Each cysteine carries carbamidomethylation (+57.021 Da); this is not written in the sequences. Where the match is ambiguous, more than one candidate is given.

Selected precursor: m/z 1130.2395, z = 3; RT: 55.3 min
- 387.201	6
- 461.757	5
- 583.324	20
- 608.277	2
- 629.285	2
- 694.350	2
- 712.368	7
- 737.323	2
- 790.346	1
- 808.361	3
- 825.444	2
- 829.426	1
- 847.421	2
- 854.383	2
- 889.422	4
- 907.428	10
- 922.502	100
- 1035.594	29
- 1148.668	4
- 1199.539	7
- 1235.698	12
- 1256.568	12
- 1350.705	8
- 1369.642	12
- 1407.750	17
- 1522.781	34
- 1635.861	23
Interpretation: YM[Oxidation]SPIEAVEYGLIDGVIDGDSIIPLEPVPDR, probability 99%
Modified residues: oxidation on M2 | Calculated mass: 3387.6796 Da | Error: +5.0 ppm | Matched intensity: 96% | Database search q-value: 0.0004
Annotated peaks: y3 387.20, y8(2+) 461.76, y5 583.32, b5 608.28, y6-18 694.35, y6 712.37, b6 737.32, b7-18 790.35, b7 808.36, y7 825.44, b8-18 889.42, b8 907.43, y8 922.50, y9 1035.59, y10 1148.67, b10 1199.54, y11 1235.70, b11 1256.57, b12 1369.64, y13 1407.75, y14 1522.78, y15 1635.86

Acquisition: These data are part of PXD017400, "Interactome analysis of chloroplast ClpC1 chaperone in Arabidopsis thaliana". The sample derives from Arabidopsis thaliana. Conditions of this sample: material: rosette leaf, StrepTactin affinity eluate. The protease used was trypsin. MS instrument: Q Exactive.